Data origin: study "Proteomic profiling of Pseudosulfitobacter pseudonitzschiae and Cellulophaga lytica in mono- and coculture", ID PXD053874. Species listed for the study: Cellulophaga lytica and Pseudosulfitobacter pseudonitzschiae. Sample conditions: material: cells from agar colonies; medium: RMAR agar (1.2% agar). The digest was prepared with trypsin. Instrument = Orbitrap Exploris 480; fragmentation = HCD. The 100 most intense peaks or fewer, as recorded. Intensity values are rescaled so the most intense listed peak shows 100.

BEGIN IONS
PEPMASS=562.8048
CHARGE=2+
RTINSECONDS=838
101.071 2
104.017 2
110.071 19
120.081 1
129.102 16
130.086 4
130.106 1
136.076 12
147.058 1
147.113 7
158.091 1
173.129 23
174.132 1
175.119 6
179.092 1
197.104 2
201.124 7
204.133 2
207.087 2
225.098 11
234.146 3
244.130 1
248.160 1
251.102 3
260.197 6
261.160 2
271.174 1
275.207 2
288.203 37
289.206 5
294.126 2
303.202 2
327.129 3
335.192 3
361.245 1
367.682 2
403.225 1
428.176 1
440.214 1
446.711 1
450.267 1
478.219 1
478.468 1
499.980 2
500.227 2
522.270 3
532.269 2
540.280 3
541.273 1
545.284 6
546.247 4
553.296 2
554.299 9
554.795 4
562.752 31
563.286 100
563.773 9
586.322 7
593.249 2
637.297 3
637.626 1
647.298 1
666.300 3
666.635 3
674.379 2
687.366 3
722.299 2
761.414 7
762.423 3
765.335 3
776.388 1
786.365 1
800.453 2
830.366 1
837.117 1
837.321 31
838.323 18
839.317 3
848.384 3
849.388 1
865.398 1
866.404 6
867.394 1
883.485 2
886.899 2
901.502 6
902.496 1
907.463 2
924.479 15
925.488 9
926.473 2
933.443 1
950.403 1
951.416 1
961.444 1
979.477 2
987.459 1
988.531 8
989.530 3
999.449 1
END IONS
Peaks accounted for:
m/z 147.113: y1
m/z 248.160: y2
m/z 361.245: y3
m/z 674.379: y6
m/z 761.414: y7
m/z 924.479: y8
m/z 201.124: b2
m/z 129.102: y1-H2O
m/z 130.086: y1-NH3
m/z 173.129: a2
m/z 101.071: immonium Q
m/z 136.076: immonium Y
m/z 130.106: y1-H2O isotope
m/z 174.132: a2 isotope
m/z 762.423: y7 isotope
m/z 925.488: y8 isotope
Likeliest peptide: TVYSQGQLTK
Confidence in the match: 99%
Formula: C49H81N13O17 | Mass error: +6.8 ppm | Intensity explained: 20% | Cleavages seen: 6 of 9 | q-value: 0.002 | Source protein: Sulfatase (Celly_0452, F0R9G5) | Protein's organism: Cellulophaga lytica | Measured neutral mass: 1123.595 Da | Order not fixed by the main ion series: T1-V2, Q5-Q7